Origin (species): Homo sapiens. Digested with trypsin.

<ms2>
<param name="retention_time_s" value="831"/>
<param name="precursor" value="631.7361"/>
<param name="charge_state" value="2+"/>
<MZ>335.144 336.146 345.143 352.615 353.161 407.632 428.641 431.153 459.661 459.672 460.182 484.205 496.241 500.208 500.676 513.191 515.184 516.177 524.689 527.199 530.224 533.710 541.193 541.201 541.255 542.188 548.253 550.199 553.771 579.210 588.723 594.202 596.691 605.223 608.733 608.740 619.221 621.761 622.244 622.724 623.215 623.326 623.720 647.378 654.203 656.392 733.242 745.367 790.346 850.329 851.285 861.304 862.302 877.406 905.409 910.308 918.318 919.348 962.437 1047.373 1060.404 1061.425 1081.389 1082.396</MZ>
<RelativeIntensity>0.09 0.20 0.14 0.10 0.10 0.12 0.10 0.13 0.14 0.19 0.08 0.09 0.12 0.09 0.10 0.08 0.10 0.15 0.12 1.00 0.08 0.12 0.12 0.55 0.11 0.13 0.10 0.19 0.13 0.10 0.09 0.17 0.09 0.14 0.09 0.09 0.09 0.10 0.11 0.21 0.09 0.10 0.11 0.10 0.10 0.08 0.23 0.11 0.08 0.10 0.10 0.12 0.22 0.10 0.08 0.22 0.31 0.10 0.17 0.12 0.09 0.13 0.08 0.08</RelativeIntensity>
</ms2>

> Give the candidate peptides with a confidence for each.
SQHY(ph)HQGYY
Estimated confidence: 99%

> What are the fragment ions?
| m/z | ion |
|---|---|
| 335.144 | b3-18 |
| 345.143 | y2 |
| 353.161 | b3 |
| 431.153 | b6^2+ |
| 459.661 | b7^2+ |
| 513.191 | y4-17 |
| 530.224 | y4 |
| 541.201 | b8^2+ |
| 622.724 | precursor-18^2+ |
| 623.215 | precursor-17^2+ |
| 623.720 | precursor-17^2+ isotope |
| 733.242 | b5 |
| 861.304 | b6 |
| 910.308 | y6 |
| 918.318 | b7 |
| 1047.373 | y7 |
| 1081.389 | b8 |
| 1082.396 | b8 isotope |

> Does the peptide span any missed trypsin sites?
Missed cleavages: none.

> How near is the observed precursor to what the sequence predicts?
The computed m/z is 631.7350; the error is therefore +1.8 ppm.

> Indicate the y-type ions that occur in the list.
y2, y4, y6 and y7.